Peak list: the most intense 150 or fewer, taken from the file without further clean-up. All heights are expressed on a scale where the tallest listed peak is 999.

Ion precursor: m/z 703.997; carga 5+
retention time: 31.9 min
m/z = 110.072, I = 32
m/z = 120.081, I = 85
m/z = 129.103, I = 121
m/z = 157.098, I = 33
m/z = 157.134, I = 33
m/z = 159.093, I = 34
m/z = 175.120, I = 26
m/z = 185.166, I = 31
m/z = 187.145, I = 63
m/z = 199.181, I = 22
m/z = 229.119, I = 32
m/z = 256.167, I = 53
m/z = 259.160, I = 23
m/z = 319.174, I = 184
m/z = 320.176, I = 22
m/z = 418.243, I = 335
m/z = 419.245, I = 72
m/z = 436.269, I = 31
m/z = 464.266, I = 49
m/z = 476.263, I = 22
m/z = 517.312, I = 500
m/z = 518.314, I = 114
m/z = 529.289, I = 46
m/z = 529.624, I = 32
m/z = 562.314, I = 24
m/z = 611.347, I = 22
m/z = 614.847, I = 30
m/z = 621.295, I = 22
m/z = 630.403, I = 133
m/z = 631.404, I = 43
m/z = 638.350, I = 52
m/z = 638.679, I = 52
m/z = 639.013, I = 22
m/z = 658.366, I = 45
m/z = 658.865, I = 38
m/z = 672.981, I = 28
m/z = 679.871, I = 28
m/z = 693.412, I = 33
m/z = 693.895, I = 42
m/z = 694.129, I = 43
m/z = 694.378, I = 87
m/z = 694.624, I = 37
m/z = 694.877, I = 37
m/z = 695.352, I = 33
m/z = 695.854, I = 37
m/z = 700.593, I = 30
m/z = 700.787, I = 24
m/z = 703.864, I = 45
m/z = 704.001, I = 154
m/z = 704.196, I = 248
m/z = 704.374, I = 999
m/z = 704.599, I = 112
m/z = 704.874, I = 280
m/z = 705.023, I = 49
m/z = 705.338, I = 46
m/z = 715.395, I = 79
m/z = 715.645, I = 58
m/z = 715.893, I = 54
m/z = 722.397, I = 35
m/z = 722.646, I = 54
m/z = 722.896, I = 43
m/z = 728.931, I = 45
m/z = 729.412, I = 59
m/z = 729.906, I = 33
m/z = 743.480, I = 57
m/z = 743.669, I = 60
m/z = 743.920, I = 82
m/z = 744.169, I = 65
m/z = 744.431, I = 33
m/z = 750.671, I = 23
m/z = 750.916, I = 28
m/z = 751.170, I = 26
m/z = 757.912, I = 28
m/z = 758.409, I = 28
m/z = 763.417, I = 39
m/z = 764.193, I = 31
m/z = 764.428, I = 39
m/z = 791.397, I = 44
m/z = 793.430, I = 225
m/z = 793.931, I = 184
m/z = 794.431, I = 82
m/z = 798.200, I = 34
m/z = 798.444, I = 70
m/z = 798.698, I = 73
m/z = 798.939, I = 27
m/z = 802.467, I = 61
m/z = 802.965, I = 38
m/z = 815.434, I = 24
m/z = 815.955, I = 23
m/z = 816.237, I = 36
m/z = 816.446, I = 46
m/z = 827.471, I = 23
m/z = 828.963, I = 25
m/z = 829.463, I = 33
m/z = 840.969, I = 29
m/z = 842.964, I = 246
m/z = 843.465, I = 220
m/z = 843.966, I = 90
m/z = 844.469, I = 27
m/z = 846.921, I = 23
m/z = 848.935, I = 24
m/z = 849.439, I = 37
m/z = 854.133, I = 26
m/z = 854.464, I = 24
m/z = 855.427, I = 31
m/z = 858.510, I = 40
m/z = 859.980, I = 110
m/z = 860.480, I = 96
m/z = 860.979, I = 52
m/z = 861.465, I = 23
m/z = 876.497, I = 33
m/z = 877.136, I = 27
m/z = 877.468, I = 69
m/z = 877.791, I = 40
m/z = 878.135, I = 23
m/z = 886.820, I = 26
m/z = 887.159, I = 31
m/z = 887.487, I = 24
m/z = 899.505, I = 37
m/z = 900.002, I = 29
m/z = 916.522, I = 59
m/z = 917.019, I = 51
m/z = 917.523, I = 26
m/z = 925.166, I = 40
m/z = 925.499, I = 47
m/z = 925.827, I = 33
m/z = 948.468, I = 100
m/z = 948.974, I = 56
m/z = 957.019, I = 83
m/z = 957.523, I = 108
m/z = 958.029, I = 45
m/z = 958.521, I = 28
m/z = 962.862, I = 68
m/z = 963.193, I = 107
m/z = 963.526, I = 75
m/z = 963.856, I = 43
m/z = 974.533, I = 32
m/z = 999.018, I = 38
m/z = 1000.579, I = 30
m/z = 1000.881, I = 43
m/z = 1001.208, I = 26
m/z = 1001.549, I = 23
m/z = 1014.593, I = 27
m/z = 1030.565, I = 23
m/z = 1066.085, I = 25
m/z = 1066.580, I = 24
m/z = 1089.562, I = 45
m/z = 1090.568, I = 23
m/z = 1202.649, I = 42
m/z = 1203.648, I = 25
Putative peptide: GVVAHGELLKSHSAAGAVIDFAKDKGVDLIVVGSR (secure, 99%)
Mods: none
Chemical formula: C156H259N45O47
Calculated monoisotopic mass: 3514.9260 Da
Matched intensity: 51%
Bond coverage: 22 of 34
Protein's organism: Nitratidesulfovibrio vulgaris
Marked peaks:
- imm H, 110.072
- imm F, 120.081
- a2, 129.103
- b2, 157.098
- y1, 175.120
- int ID, 229.119
- b3, 256.167
- y5²⁺, 259.160
- y3, 319.174
- y3 isotope, 320.176
- y4, 418.243
- y4 isotope, 419.245
- a5, 436.269
- b5, 464.266
- y5, 517.312
- y5 isotope, 518.314
- b17³⁺, 529.289
- b17³⁺ isotope, 529.624
- b18³⁺, 562.314
- y17³⁺, 611.347
- b12²⁺, 614.847
- y6, 630.403
- y6 isotope, 631.404
- b20³⁺, 638.350
- b20³⁺ isotope, 638.679
- b20³⁺ 2nd isotope, 639.013
- b13²⁺, 658.366
- b13²⁺ isotope, 658.865
- y13²⁺, 693.412
- p-NH3⁵⁺, 700.593
- y14²⁺, 728.931
- y7, 743.480
- b16²⁺, 757.912
- b16²⁺ isotope, 758.409
- b8, 763.417
- b17²⁺, 793.430
- b17²⁺ isotope, 793.931
- b17²⁺ 2nd isotope, 794.431
- y15²⁺, 802.467
- y15²⁺ isotope, 802.965
- b18²⁺, 842.964
- b18²⁺ isotope, 843.465
- b18²⁺ 2nd isotope, 843.966
- b18²⁺ 3rd isotope, 844.469
- y8, 858.510
- y16²⁺, 859.980
- y16²⁺ isotope, 860.480
- y16²⁺ 2nd isotope, 860.979
- b9, 876.497
- b27³⁺, 886.820
- b27³⁺ isotope, 887.159
- b27³⁺ 2nd isotope, 887.487
- b19²⁺, 899.505
- b19²⁺ isotope, 900.002
- y17²⁺, 916.522
- y17²⁺ isotope, 917.019
- y17²⁺ 2nd isotope, 917.523
- b28³⁺, 925.166
- b28³⁺ isotope, 925.499
- b28³⁺ 2nd isotope, 925.827
- b20²⁺, 957.019
- b20²⁺ isotope, 957.523
- b20²⁺ 2nd isotope, 958.029
- b29³⁺, 962.862
- b29³⁺ isotope, 963.193
- b29³⁺ 2nd isotope, 963.526
- b29³⁺ 3rd isotope, 963.856
- y10, 1014.593
- b21²⁺, 1030.565

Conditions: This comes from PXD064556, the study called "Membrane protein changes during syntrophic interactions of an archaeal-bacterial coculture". Species in the dataset: Nitratidesulfovibrio vulgaris str. Hildenborough and Methanococcus maripaludis S2. Conditions of this sample: material: whole cells; medium: CCMA medium, anaerobic, 37 °C; time: stationary phase. The protease here was trypsin. The instrument in this experiment was Orbitrap Exploris 480; ions were fragmented by HCD.